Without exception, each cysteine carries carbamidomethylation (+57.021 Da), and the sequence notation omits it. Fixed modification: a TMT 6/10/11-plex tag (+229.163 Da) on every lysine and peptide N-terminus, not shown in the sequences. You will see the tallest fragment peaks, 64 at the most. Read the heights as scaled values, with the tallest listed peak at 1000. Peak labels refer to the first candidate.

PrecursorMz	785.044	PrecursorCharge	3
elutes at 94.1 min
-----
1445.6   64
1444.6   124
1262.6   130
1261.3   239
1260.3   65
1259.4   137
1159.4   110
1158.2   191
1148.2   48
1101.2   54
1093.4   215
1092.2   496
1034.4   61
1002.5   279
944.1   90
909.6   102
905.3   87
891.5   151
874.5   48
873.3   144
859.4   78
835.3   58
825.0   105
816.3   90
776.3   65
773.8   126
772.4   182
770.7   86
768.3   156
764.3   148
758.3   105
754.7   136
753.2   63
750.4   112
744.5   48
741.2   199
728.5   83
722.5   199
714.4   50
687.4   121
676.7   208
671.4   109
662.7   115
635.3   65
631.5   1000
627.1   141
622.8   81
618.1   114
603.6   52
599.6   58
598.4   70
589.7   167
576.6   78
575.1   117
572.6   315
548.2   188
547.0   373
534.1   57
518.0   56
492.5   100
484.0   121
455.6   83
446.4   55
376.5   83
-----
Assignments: 835.3 = y7, 1092.2 = y9, 547.0 = y9^2+, 603.6 = y10^2+, 776.3 = b5, 905.3 = b6, 1034.4 = b7, 1148.2 = b8, 1261.3 = b9, 631.5 = b9^2+, 816.3 = b12^2+, 758.3 = b5-18, 1093.4 = y9 isotope
Best match: QAM[+15.9949]SLEENLPCISCVSNR (confidence 99%)
Formula: C92[13C]4H162N27[15N]O34S3
Monoisotopic mass: 2352.1075 Da
Explained intensity: 33%
Backbone bonds with an ion: 7 of 17
Source protein: Plexin-B2 (PLXNB2, O15031)
Location: 617-634
Species: Homo sapiens
Observed mass: 2352.110 Da
Order taken from the database: Q1-L5, P10-C11, S13-R18

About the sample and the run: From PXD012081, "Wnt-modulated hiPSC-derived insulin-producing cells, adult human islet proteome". Sample origin: Homo sapiens. Digest: trypsin. Instrument = Orbitrap Fusion; fragmentation = CID. Expect fragment mass errors of up to 0.5 m/z.